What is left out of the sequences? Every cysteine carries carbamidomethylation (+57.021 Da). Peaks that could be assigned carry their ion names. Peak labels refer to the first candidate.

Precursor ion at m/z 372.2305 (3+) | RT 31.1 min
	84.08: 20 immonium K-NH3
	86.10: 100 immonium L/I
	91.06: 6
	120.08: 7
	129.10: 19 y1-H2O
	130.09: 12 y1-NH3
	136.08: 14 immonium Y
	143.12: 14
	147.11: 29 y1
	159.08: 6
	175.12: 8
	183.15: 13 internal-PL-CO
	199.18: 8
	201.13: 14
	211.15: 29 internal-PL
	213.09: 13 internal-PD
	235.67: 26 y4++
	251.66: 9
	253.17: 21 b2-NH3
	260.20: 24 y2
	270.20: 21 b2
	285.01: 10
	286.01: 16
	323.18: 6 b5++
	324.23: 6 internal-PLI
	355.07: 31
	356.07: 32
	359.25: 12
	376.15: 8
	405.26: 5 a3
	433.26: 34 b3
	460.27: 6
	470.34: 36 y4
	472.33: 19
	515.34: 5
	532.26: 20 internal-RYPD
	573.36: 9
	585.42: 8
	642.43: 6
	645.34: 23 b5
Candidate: IRYPDPLIK
Est. probability: 99%
Monoisotopic mass: 1113.6546 Da; Error: +13.5 ppm; Matched intensity: 67%; Bond coverage: 5 of 8

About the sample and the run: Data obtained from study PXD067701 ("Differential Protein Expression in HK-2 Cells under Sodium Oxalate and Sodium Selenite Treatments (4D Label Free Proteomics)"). Biological source: Homo sapiens. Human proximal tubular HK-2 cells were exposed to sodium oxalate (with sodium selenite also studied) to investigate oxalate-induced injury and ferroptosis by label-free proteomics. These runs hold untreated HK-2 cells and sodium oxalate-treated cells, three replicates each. Recorded for this sample: strain: HK-2; material: cells; treatment: sodium oxalate. Digestion was done with trypsin. Instrument: Q Exactive; fragmentation: HCD.